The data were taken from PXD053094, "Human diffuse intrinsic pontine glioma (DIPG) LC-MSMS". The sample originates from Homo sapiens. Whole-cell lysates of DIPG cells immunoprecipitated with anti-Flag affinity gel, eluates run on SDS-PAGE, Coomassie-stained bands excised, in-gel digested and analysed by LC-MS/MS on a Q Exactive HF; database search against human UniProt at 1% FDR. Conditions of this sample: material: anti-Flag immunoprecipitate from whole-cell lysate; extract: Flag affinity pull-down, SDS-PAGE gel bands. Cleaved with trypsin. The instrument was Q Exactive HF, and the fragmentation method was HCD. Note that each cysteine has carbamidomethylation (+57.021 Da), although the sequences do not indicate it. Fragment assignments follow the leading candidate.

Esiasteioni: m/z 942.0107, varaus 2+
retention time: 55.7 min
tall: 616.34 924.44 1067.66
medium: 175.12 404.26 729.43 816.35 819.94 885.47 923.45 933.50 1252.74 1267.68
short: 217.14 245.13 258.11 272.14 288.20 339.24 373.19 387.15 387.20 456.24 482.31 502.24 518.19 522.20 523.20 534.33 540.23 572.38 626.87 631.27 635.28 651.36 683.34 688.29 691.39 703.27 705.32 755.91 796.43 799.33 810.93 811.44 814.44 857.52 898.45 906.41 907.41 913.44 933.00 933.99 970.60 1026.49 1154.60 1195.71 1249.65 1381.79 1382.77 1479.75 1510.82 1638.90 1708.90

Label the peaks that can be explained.
175.12 -> y1, 404.26 -> y3, 616.34 -> y5, 729.43 -> y6, 857.52 -> y7, 970.60 -> y8, 1067.66 -> y9, 534.33 -> y9^2, 1195.71 -> y10, 1252.74 -> y11, 626.87 -> y11^2, 1381.79 -> y12, 691.39 -> y12^2, 1510.82 -> y13, 755.91 -> y13^2, 1638.90 -> y14, 819.94 -> y14^2, 885.47 -> y15^2, 245.13 -> b2, 373.19 -> b3, 502.24 -> b4, 631.27 -> b5, 688.29 -> b6, 816.35 -> b7, 1026.49 -> b9, 1154.60 -> b10, 1267.68 -> b11, 1479.75 -> b13, 1708.90 -> b15, 810.93 -> y14-H2O^2, 811.44 -> y14-NH3^2, 799.33 -> b7-NH3, 1249.65 -> b11-H2O, 217.14 -> a2, 933.00 -> precursor-H2O^2, 933.50 -> precursor-NH3^2, 258.11 -> internal-QE, 339.24 -> internal-PLK, 387.15 -> internal-QEE, 518.19 -> internal-MQEE

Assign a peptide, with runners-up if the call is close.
{"IMQEEGQPLKLPDTKR": "99%"}